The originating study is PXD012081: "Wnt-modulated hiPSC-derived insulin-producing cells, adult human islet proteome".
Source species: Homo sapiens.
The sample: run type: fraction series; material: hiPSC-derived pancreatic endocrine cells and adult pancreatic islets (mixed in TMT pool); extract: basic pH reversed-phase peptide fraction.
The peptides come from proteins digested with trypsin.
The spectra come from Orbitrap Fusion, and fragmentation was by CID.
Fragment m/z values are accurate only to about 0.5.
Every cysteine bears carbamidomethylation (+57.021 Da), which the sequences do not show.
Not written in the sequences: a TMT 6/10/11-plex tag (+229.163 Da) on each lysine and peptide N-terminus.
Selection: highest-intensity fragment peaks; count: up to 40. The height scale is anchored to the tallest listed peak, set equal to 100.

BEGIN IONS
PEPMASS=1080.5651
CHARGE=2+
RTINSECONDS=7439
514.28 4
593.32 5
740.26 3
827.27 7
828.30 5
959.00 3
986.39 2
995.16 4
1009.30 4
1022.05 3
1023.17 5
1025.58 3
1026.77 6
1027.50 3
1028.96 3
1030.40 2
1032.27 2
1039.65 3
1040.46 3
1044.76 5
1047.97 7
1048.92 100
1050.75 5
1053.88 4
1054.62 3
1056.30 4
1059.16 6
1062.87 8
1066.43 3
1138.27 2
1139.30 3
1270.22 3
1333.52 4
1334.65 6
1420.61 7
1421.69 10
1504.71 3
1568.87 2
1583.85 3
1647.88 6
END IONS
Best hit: TYVM[+15.9949]PNAPVDEAIPLER [90%]
Mods: oxidation on M4
Molecular formula: C93[13C]4H155N22[15N]O30S
Calculated monoisotopic mass: 2159.1135 Da
Mass error: +1.0 ppm
Cleavages seen: 4 of 16
Organism: Homo sapiens
Neutral mass: 2159.116 Da
Fragment annotation: 514.28 y4; 593.32 b3; 740.26 b4; 827.27 y7; 1333.52 b10; 1420.61 y13